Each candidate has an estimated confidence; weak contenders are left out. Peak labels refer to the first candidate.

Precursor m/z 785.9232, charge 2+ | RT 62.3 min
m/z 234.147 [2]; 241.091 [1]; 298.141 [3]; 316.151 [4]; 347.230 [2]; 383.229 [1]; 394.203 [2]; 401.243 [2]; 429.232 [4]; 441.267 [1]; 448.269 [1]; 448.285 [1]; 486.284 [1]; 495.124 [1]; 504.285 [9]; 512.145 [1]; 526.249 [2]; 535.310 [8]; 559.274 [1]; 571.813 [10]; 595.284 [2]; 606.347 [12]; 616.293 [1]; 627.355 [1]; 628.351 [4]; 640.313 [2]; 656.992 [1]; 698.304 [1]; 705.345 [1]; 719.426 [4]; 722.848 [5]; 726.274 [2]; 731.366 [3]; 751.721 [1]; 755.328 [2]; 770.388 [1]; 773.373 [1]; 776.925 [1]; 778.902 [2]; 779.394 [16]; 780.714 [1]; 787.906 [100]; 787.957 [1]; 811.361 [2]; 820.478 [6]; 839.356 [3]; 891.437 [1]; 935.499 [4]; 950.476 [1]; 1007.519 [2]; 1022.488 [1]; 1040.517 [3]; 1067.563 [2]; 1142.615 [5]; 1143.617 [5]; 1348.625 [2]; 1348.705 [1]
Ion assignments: 504.29 y4, 401.24 y7(2+) +AIL, 1142.62 y10 +PED, 571.81 y10(2+), 628.35 y11(2+) +L, 316.15 b3 +ESV, 429.23 b4 +L, 1067.56 b10, 298.14 b3-H2O, 776.93 prec-H2O(2+), 1143.62 y10 iso1
Plausible peptides:
  ESVLPEDAILPLM[Oxidation]K	0.90
Calculated monoisotopic mass: 1569.8324 Da | Mass error: -0.3 ppm | Cleavages seen: 4 of 13 | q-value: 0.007 | Source protein: Unc-13 homolog D (UNC13D, E1BFF0) | Protein positions: 783-796 | Measured neutral mass: 1569.832 Da

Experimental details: The sample was taken from Bos taurus. Sample conditions: material: feces; setting: rewilded free-ranging herd, forest and coastal foraging; extract: microbial cell protein, in-gel tryptic digest. Cleavage enzyme: trypsin. Instrument for these spectra: timsTOF Pro.